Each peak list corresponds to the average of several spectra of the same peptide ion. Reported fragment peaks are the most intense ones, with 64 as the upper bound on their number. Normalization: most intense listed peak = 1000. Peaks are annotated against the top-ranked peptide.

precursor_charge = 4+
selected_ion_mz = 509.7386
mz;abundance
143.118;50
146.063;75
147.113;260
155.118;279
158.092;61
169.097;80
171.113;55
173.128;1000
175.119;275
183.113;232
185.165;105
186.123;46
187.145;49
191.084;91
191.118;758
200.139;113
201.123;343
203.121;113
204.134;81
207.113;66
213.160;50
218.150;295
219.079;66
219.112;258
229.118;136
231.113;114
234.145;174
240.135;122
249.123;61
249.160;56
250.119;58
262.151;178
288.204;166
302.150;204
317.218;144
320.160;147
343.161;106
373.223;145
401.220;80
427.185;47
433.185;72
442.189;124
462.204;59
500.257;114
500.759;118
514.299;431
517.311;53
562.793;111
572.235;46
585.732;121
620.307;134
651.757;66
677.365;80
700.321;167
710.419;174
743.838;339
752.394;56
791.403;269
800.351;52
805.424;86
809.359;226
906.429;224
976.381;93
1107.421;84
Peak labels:
ion	m/z
y1	147.113
y2	218.150
y3	317.218
y10(2+)	562.793
y11(2+)	620.307
y12(2+)	700.321
y13(2+)	743.838
y14(2+)	809.359
b2	219.112
b3	320.160
y2-H2O	200.139
y2-NH3	201.123
y14-H2O(2+)	800.351
b3-H2O	302.150
b4-H2O	401.220
a2	191.118
First choice: AFTVMSC(+57.02)DNVREN(+0.98)GHVAK
Assignment confidence: fair
Lower-ranked matches: AFTVMSC(+57.02)DN(+0.98)VRENGHVAK (speculative)
The site of the modification is ambiguous.
Protein: D-mannonate oxidoreductase (uxuB, P39160)
Organism: Escherichia coli

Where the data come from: The sample was taken from Escherichia coli. Dissociation method: HCD.